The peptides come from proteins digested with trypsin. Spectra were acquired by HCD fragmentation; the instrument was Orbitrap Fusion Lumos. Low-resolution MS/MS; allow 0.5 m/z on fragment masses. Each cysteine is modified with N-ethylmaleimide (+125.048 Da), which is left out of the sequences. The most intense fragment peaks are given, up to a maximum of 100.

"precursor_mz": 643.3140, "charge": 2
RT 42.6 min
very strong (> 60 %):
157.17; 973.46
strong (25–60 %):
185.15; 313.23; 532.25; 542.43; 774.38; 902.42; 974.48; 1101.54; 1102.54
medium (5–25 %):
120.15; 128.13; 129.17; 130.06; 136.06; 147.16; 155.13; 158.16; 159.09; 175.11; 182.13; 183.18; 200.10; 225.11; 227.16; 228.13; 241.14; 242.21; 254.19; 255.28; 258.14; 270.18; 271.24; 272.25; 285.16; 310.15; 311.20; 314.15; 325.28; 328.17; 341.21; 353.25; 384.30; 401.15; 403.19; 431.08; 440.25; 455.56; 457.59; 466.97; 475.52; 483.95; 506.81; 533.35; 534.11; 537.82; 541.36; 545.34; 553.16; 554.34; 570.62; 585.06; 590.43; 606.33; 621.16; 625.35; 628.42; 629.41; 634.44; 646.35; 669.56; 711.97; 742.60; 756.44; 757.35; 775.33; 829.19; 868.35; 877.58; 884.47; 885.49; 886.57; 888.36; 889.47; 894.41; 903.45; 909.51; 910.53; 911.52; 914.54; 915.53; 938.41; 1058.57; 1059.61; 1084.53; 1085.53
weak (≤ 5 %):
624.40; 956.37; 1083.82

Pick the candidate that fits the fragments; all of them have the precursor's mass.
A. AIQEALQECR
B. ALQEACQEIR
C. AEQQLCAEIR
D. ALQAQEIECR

D, i.e. ALQAQEIECR. Totals of matched b and y ions: 7 for A, 6 for B, 5 for C and 10 for D.

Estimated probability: 99%
Marked peaks: 175.11 (y1+), 403.19 (y2+), 532.25 (y3+), 774.38 (y5+), 902.42 (y6+), 973.46 (y7+), 1101.54 (y8+), 185.15 (b2+), 313.23 (b3+), 384.30 (b4+), 756.44 (y5-H2O+), 884.47 (y6-H2O+), 885.49 (y6-NH3+), 1084.53 (y8-NH3+), 542.43 (y8-H2O++), 624.40 (b6-NH3+), 157.17 (a2+), 285.16 (a3+), 634.44 (precursor-H2O++), 533.35 (y3+ 13C), 775.33 (y5+ 13C), 903.45 (y6+ 13C), 974.48 (y7+ 13C), 1085.53 (y8-NH3+ 13C), 1102.54 (y8+ 13C)